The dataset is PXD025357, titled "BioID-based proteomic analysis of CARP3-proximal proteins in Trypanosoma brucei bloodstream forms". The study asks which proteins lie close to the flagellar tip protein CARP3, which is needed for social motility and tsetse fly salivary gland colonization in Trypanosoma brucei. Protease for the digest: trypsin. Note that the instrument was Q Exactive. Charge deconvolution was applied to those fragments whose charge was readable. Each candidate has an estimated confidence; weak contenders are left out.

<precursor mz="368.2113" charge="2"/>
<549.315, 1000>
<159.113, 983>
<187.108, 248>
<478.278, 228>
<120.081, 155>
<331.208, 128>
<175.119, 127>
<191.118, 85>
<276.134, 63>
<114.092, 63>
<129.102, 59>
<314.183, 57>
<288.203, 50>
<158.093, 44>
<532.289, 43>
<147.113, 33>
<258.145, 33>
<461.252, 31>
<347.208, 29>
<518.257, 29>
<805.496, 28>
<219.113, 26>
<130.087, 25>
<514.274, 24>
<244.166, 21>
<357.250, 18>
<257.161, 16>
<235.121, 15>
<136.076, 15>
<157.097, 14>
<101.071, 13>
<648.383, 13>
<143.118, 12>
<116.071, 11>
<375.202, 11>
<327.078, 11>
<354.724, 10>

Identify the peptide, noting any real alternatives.
1) SVAFGVR 0.99

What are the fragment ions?
175.119 y1, 331.208 y3, 478.278 y4, 549.315 y5, 648.383 y6, 187.108 b2, 258.145 b3, 158.093 y1-NH3, 257.161 y2-NH3, 314.183 y3-NH3, 461.252 y4-NH3, 532.289 y5-NH3, 159.113 a2, 129.102 int GV-CO, 157.097 int GV, 191.118 int AF-CO, 219.113 int AF, 276.134 int AFG, 375.202 int VAFG, 120.081 immonium F